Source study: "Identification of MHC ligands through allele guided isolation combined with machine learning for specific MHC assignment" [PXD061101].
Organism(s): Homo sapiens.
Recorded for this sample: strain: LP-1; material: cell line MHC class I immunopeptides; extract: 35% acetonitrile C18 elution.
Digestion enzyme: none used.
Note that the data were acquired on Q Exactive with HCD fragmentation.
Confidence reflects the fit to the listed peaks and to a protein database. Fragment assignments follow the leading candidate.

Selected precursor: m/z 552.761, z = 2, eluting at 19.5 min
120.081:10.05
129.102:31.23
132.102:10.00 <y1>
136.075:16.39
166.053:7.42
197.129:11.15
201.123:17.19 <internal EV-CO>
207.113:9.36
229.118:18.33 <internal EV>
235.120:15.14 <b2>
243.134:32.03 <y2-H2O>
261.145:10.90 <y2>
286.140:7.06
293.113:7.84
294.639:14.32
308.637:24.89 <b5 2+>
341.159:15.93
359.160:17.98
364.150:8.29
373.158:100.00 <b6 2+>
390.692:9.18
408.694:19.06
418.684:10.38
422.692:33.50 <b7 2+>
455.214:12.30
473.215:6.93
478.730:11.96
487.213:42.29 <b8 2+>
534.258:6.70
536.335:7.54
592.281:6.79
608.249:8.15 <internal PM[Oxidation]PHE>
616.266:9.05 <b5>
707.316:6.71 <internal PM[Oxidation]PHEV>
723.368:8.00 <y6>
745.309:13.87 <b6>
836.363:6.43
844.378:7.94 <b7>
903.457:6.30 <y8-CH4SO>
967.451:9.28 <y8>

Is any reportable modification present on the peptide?
Yes, it bears oxidation on M3.

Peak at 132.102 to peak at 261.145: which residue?
The step is 129.043; glutamate (E) has residue mass 129.043 and matches it.

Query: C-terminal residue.
Leucine or isoleucine, L/I.

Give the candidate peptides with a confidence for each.
HPM[Oxidation]PHEVEI
Confidence: confident, 99%

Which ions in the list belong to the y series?
y1, y2, y6 and y8.

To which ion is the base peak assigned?
m/z 373.158 represents b6 2+, namely the first 6 residues (HPMPHE), charge 2+.